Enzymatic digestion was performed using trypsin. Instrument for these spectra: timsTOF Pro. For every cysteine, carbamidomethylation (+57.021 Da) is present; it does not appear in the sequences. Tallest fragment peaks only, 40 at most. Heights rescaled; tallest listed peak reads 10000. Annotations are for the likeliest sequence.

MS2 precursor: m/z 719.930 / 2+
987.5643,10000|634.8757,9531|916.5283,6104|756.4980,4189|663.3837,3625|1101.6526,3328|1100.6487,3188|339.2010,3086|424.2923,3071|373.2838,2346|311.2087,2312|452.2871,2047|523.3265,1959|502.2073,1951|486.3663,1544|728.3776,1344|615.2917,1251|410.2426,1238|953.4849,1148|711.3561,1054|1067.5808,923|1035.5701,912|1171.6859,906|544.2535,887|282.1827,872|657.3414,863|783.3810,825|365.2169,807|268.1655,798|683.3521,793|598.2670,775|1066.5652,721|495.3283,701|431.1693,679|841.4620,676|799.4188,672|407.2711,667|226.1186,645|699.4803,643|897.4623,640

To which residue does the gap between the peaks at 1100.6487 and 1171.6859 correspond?
The difference is 71.0372, which corresponds to alanine (A), residue mass 71.0371.

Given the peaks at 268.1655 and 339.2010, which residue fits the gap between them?
The residue mass of alanine (A) is 71.0371, which matches the gap of 71.0355.

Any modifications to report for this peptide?
No modifications to list.

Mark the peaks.
373.2838 = y3 +ILK; 486.3663 = y4 +I; 699.4803 = y6 +NV; 756.4980 = y7 +G; 916.5283 = y8 +C; 987.5643 = y9 +A; 1100.6487 = y10 +L; 1171.6859 = y11 +A; 634.8757 = y12++ +P; 663.3837 = y13++ +G; 268.1655 = b3 +LGP; 339.2010 = b4 +A; 452.2871 = b5 +L; 523.3265 = b6 +A; 683.3521 = b7 +C; 953.4849 = b10 +GNV; 1066.5652 = b11 +I; 311.2087 = a4; 424.2923 = a5; 495.3283 = a6; 226.1186 = internal-GPA; 282.1827 = internal-PAL; 431.1693 = internal-CGNV; 1101.6526 = y10 isotope

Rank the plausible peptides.
LGPALACGNVIILK
Est. probability: 99%

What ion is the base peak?
You are looking at y9 at m/z 987.5643, which corresponds to the last 9 residues (ACGNVIILK), charge 1+.

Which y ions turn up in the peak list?
y3, y4, y6, y7, y8, y9, y10, y11, y12 and y13.